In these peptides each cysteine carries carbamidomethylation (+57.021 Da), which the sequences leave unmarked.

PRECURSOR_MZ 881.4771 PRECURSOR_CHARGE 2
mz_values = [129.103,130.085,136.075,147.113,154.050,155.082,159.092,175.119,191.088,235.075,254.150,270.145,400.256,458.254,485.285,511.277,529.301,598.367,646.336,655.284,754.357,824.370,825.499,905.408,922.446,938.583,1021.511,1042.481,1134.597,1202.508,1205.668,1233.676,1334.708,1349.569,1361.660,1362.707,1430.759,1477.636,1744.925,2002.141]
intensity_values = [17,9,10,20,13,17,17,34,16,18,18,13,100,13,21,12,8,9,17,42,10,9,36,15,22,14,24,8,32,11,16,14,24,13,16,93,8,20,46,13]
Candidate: RYYGDVPAVLVEPGVK 99%
Elemental formula: C82H128N20O23 | Calculated monoisotopic mass: 1760.9461 Da | Mass error: -3.7 ppm | Share of listed intensity explained: 57% | Backbone bonds with an ion: 8 of 15 | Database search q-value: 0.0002 | Source protein: Type III pantothenate kinase (coaX, A0ABY3Z195) | Residues: 83-98 | Protein's organism: Streptomyces rimosus | Residues whose order the peaks leave open: R1-D5, P7-A8, P13-V15
Explained peaks:
ion	m/z
y_1-H2O	129.103
y_1-NH3	130.085
imm Y	136.075
y_1	147.113
int. PG	155.082
int. PGV	254.150
y_4	400.256
y_5	529.301
b_5	655.284
b_6	754.357
b_8-NH3	905.408
b_8	922.446
b_9	1021.511
b_10	1134.597
y_12-NH3	1205.668
b_11	1233.676
a_12	1334.708
b_12	1362.707

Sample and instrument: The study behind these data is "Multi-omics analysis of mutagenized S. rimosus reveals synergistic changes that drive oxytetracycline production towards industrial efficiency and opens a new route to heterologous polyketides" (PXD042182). Sampled organism(s): Streptomyces rimosus subsp. rimosus. Experimental condition: material: cells. Protein cleavage by trypsin. For these measurements the instrument was Q Exactive HF. Charge deconvolution was applied to those fragments whose charge was readable.